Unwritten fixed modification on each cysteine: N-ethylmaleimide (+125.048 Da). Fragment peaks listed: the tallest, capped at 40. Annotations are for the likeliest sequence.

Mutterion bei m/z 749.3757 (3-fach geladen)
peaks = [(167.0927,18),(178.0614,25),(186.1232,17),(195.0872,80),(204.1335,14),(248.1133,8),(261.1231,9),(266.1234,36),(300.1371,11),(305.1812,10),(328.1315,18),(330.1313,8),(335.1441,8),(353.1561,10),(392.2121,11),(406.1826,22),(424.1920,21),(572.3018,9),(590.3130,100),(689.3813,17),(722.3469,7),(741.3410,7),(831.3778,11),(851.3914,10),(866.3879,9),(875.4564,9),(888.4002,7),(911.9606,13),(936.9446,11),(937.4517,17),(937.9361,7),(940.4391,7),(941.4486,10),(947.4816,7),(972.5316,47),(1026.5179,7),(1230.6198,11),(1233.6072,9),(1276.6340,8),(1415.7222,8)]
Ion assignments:
y2	204.1335
y3	305.1812
y4	392.2121
y6	590.3130
y7	689.3813
y10	972.5316
y12	1230.6198
y14	1415.7222
y17++	911.9606
y18++	947.4816
y20++	1026.5179
b2	195.0872
b3	266.1234
b4	353.1561
b5	424.1920
b6++	261.1231
b8	831.3778
b9	888.4002
y2-H2O	186.1232
y6-H2O	572.3018
b3-H2O	248.1133
b4-H2O	335.1441
b5-H2O	406.1826
a2	167.0927
internal PYFGKE	722.3469
Match: GHASAPYFGKEEPSVVPTSTGK
ID confidence: 0.99
Other possibilities: none
Error: +1.7 ppm
Share of listed intensity explained: 75%
Cleavages seen: 14 of 21
Protein: RGD1560158 (Predicted), isoform CRA_b (Ndufaf2, A6I5J8)
Precursor neutral mass: 2245.105 Da

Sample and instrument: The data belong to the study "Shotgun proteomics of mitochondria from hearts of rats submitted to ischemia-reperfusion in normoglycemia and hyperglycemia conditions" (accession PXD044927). The sample was taken from Rattus norvegicus. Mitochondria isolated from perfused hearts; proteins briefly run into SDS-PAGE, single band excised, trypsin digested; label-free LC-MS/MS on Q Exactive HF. Conditions of this sample: material: cardiac mitochondria; treatment: ex vivo ischemia-reperfusion; medium: hyperglycemic Krebs-Henseleit buffer. Enzyme used for proteolysis: trypsin. These spectra were measured on Q Exactive HF.